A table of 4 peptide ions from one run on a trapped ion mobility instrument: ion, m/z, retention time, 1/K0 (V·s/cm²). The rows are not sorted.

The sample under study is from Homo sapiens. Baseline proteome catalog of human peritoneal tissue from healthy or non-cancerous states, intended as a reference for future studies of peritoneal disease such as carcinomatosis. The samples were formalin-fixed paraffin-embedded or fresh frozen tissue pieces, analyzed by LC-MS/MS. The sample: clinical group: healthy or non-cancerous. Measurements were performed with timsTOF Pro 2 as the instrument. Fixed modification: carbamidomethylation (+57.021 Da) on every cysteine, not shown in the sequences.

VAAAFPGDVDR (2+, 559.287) RT 27.3 min; 1/K0 = 0.863
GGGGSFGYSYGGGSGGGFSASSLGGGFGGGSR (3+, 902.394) RT 60.3 min; 1/K0 = 1.115
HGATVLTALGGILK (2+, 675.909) RT 64.2 min; 1/K0 = 0.939
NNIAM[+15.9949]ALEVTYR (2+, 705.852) RT 51.6 min; 1/K0 = 0.945